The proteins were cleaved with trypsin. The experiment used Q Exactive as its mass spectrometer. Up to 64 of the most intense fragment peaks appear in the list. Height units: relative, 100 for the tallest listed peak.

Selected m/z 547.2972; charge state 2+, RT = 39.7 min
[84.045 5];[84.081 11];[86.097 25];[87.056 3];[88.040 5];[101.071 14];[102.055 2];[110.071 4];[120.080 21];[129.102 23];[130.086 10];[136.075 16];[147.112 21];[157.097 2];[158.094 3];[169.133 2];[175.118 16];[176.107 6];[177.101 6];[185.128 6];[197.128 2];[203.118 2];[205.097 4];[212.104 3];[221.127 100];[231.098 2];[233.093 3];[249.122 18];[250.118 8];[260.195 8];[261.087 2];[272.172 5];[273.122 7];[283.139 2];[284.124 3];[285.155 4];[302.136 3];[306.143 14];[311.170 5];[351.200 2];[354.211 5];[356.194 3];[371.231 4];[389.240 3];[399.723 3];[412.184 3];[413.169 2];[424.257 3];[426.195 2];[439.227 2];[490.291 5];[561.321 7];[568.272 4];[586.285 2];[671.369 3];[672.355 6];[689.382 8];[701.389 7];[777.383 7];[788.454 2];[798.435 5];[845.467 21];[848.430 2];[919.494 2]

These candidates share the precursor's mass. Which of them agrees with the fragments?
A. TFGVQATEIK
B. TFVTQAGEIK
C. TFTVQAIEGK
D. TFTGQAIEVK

Which one? A, TFGVQATEIK. Ion matches (b and y): 9 for A, 5 for B, 3 for C and 4 for D.

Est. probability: 0.99
Ions assigned: 147.11 [y1], 260.20 [y2], 389.24 [y3], 561.32 [y5], 689.38 [y6], 788.45 [y7], 845.47 [y8], 249.12 [b2], 306.14 [b3], 129.10 [y1-H2O], 130.09 [y1-NH3], 371.23 [y3-H2O], 671.37 [y6-H2O], 672.36 [y6-NH3], 221.13 [a2], 157.10 [internal-GV], 177.10 [internal-FG-CO], 205.10 [internal-FG], 231.10 [internal-TE], 285.16 [internal-GVQ], 356.19 [internal-GVQA], 84.05 [imm(E-H2O)], 84.08 [imm(K-NH3)], 86.10 [imm(L/I)], 101.07 [imm(Q)], 102.06 [imm(E)], 120.08 [imm(F)]